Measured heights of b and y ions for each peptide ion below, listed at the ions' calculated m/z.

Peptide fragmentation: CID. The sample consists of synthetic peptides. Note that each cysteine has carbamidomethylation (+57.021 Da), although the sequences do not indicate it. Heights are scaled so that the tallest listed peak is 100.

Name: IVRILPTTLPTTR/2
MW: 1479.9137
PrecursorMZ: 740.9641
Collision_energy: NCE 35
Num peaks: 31
213.160 1 b2
276.167 2 y2
346.745 1 b6^2+
369.261 23 b3
377.214 2 y3
395.227 3 y7^2+
397.268 2 b7^2+
443.753 1 y8^2+
474.267 15 y4
482.345 10 b4
500.295 1 y9^2+
504.334 1 b9^2+
587.351 7 y5
595.429 19 b5
603.384 1 b11^2+
634.888 8 y11^2+
684.422 7 y12^2+
688.399 12 y6
692.482 3 b6
789.446 4 y7
793.529 4 b7
886.499 100 y8
894.577 13 b8
999.583 43 y9
1007.661 56 b9
1104.714 1 b10
1112.667 45 y10
1205.762 5 b11
1268.769 1 y11
1306.809 8 b12
1367.837 1 y12

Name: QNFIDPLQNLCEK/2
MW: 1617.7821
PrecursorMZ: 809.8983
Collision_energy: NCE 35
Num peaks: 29
243.109 2 b2
276.155 1 y2
390.177 9 b3
396.189 1 y6^2+
436.186 8 y3
452.731 1 y7^2+
501.258 5 y8^2+
503.261 5 b4
549.270 4 y4
558.771 2 y9^2+
615.313 2 y10^2+
618.288 12 b5
663.313 17 y5
688.848 5 y11^2+
715.341 1 b6
745.869 1 y12^2+
791.372 12 y6
828.425 2 b7
904.456 2 y7
956.484 4 b8
1001.508 100 y8
1070.526 1 b9
1116.535 62 y9
1183.611 2 b10
1229.620 13 y10
1343.641 1 b11
1376.688 8 y11
1472.684 1 b12
1490.731 1 y12

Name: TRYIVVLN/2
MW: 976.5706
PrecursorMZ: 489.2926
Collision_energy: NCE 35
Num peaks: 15
246.145 39 y2
258.156 2 b2
267.655 1 b4^2+
317.190 1 b5^2+
345.213 20 y3
366.724 6 b6^2+
421.219 1 b3
423.266 48 b7^2+
444.282 12 y4
534.303 13 b4
557.366 1 y5
633.372 36 b5
720.429 3 y6
732.440 85 b6
845.524 100 b7

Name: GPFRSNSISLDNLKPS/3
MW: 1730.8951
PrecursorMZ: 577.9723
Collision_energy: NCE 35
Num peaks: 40
166.102 1 y3^2+
203.103 13 y2
273.145 1 b5^2+
302.150 1 b3
330.167 1 b6^2+
331.198 6 y3
337.179 1 y6^2+
373.683 1 b7^2+
393.721 3 y7^2+
430.225 10 b8^2+
437.237 6 y8^2+
444.282 3 y4
458.251 2 b4
473.741 5 b9^2+
493.779 2 y9^2+
530.283 5 b10^2+
537.295 2 y10^2+
545.283 2 b5
558.325 7 y5
587.796 2 b11^2+
594.317 1 y11^2+
644.818 5 b12^2+
659.326 1 b6
673.352 14 y6
701.360 15 b13^2+
715.884 1 y13^2+
746.358 5 b7
765.407 100 b14^2+
786.436 5 y7
789.418 1 y14^2+
813.934 3 b15^2+
859.442 8 b8
873.468 20 y8
946.474 2 b9
986.552 1 y9
1059.558 1 b10
1073.584 1 y10
1174.585 1 b11
1288.628 1 b12
1401.712 1 b13

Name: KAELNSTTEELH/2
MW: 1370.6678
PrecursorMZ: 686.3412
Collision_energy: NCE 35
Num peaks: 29
200.139 1 b2
269.161 15 y2
322.174 1 b6^2+
329.182 4 b3
365.174 1 y6^2+
398.203 6 y3
423.222 1 b8^2+
442.266 8 b4
465.712 1 y8^2+
487.743 1 b9^2+
522.254 2 y9^2+
527.246 5 y4
552.264 2 b10^2+
556.309 4 b5
608.806 2 b11^2+
622.294 1 y11^2+
628.294 18 y5
643.341 4 b6
729.341 11 y6
744.389 5 b7
816.373 22 y7
845.436 5 b8
930.416 27 y8
974.479 13 b9
1043.500 17 y9
1103.521 41 b10
1172.543 17 y10
1216.606 100 b11
1243.580 23 y11

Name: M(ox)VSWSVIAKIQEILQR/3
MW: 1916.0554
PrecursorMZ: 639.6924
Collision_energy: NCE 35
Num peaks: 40
208.634 1 y3^2+
247.111 7 b2
265.176 1 y4^2+
303.178 2 y2
334.143 4 b3
393.727 1 y6^2+
416.262 3 y3
450.269 4 y7^2+
509.773 2 b9^2+
514.317 6 y8^2+
520.222 2 b4
529.346 4 y4
549.835 12 y9^2+
566.315 3 b10^2+
606.377 10 y10^2+
607.254 13 b5
630.344 4 b11^2+
655.911 10 y11^2+
658.388 5 y5
694.866 1 b12^2+
699.427 30 y12^2+
706.323 2 b6
751.408 2 b13^2+
786.447 5 y6
792.467 33 y13^2+
807.950 2 b14^2+
819.407 2 b7
835.983 100 y14^2+
871.979 1 b15^2+
885.517 7 y15^2+
890.444 4 b8
899.531 4 y7
1018.539 1 b9
1027.626 1 y8
1098.663 1 y9
1131.623 1 b10
1211.747 1 y10
1259.682 1 b11
1310.815 1 y11
1388.724 1 b12

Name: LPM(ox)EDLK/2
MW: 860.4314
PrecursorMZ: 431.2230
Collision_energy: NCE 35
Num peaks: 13
147.113 3 y1
211.144 3 b2
260.197 74 y2
326.155 3 y5^2+
358.180 2 b3
374.681 57 y6^2+
375.224 12 y3
487.222 1 b4
504.266 2 y4
602.249 100 b5
651.302 12 y5
715.333 3 b6
748.355 12 y6

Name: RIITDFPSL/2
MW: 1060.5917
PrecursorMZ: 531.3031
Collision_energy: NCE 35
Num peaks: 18
219.134 2 y2
270.192 1 b2
300.179 1 b5^2+
316.187 62 y3
373.713 2 b6^2+
383.277 8 b3
422.240 19 b7^2+
463.255 8 y4
465.756 15 b8^2+
484.324 3 b4
578.282 1 y5
599.351 13 b5
679.330 5 y6
746.420 100 b6
792.414 1 y7
843.472 1 b7
905.498 1 y8
930.504 9 b8

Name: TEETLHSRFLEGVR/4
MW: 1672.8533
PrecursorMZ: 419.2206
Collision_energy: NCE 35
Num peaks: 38
166.108 1 y3^2+
175.119 1 y1
231.098 9 b2
274.187 1 y2
287.171 1 y5^2+
318.826 1 b8^3+
331.209 2 y3
356.169 1 b6^2+
360.140 1 b3
367.537 7 y9^3+
367.849 7 b9^3+
399.685 17 b7^2+
405.232 3 y10^3+
405.544 3 b10^3+
438.756 4 y7^2+
438.914 4 y11^3+
448.558 1 b11^3+
460.251 1 y4
461.188 1 b4
467.565 1 b12^3+
477.736 1 b8^2+
482.272 100 y8^2+
524.943 42 y13^3+
550.802 6 y9^2+
551.270 6 b9^2+
573.336 1 y5
574.272 1 b5
607.344 2 y10^2+
607.812 2 b10^2+
657.867 2 y11^2+
672.333 1 b11^2+
700.844 1 b12^2+
711.331 1 b6
720.404 1 y6
722.389 1 y12^2+
750.378 1 b13^2+
786.910 1 y13^2+
798.363 1 b7

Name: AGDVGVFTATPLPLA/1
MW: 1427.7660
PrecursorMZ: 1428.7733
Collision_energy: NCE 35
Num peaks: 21
400.183 1 b5
413.276 1 y4
499.251 6 b6
510.329 14 y5
611.376 30 y6
646.320 9 b7
682.413 5 y7
747.367 14 b8
783.461 13 y8
818.404 31 b9
919.452 94 b10
930.529 26 y9
1016.505 6 b11
1029.598 2 y10
1086.619 9 y11
1129.589 100 b12
1185.688 8 y12
1226.642 5 b13
1300.715 3 y13
1339.726 88 b14
1357.736 6 y14

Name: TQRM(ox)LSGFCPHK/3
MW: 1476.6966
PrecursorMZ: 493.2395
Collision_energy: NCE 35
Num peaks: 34
142.589 1 y2^2+
147.113 12 y1
191.116 2 y3^2+
193.611 2 b3^2+
230.114 13 b2
267.129 15 b4^2+
271.131 5 y4^2+
284.172 16 y2
323.671 25 b5^2+
344.665 28 y5^2+
367.187 37 b6^2+
373.176 34 y6^2+
381.224 42 y3
386.215 19 b3
395.697 11 b7^2+
416.692 40 y7^2+
469.232 24 b8^2+
533.250 15 b4
541.255 35 y4
549.247 16 b9^2+
624.802 61 y10^2+
646.334 27 b5
666.303 79 b11^2+
688.324 34 y5
688.832 34 y11^2+
733.366 10 b6
745.345 100 y6
790.388 11 b7
832.377 46 y7
937.456 6 b8
945.461 2 y8
1092.496 1 y9
1097.487 2 b9
1194.539 1 b10

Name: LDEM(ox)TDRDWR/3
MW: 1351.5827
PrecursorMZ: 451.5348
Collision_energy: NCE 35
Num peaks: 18
175.119 1 y1
229.118 13 b2
316.667 2 y4^2+
358.161 1 b3
361.198 34 y2
374.180 2 y5^2+
424.704 6 y6^2+
476.225 1 y3
496.703 24 b8^2+
498.222 9 y7^2+
505.196 1 b4
562.743 100 y8^2+
606.244 1 b5
620.257 65 y9^2+
632.326 1 y4
721.271 1 b6
747.353 1 y5
992.399 1 b8

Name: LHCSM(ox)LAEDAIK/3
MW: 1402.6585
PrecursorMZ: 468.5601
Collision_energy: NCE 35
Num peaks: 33
147.113 2 y1
166.121 1 y3^2+
249.610 1 b4^2+
251.150 2 b2
260.197 2 y2
288.155 1 y5^2+
323.128 40 b5^2+
323.674 40 y6^2+
331.234 3 y3
379.670 57 b6^2+
380.216 57 y7^2+
411.181 2 b3
415.188 62 b7^2+
446.261 12 y4
453.734 3 y8^2+
479.710 6 b8^2+
497.250 1 y9^2+
498.213 4 b4
537.223 4 b9^2+
572.742 10 b10^2+
575.304 100 y5
577.265 8 y10^2+
629.284 10 b11^2+
645.248 25 b5
646.341 79 y6
758.332 14 b6
759.425 36 y7
829.370 2 b7
906.460 1 y8
958.412 1 b8
993.492 1 y9
1073.439 1 b9
1144.476 1 b10